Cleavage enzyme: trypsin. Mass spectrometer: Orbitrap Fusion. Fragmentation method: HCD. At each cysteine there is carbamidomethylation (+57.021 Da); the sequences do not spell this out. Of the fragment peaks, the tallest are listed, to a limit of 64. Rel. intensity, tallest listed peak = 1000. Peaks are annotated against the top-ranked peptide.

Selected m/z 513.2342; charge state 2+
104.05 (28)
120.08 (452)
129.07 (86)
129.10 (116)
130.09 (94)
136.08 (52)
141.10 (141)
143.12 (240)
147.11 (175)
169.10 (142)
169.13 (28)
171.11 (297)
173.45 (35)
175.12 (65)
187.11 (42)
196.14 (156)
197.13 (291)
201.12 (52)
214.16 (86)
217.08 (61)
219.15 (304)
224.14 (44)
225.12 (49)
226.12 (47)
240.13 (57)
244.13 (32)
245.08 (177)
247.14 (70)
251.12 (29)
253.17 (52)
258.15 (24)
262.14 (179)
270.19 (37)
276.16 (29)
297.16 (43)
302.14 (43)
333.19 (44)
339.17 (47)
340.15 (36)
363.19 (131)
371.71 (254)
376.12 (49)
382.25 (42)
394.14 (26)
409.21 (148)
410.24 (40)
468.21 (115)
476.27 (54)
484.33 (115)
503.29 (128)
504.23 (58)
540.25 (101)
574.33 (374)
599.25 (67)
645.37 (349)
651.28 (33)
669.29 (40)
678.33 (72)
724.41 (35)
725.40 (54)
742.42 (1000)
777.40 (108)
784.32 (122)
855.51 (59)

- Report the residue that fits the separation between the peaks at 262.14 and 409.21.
  Gap 147.07: phenylalanine (F), residue mass 147.07.

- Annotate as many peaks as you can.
  147.11	y1
262.14	y2
409.21	y3
540.25	y4
669.29	y5
784.32	y6
129.10	y1-H2O
130.09	y1-NH3
244.13	y2-H2O
651.28	y5-H2O
224.14	b2-H2O
225.12	b2-NH3
339.17	b3-H2O
340.15	b3-NH3
468.21	b4-H2O
599.25	b5-H2O
214.16	a2
504.23	parent-H2O++
376.12	internal DEM
394.14	internal MFD
104.05	M immonium
120.08	F immonium

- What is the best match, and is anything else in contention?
  QIDEMFDK (99%)
Further peaks fit a co-eluting peptide: AVIPAAGLGTR/2 at m/z 513.31, with b2 171.11, y1 175.12, y3 333.19, y5 503.29, y6 574.33, y7 645.37, y8 742.42, y9 855.51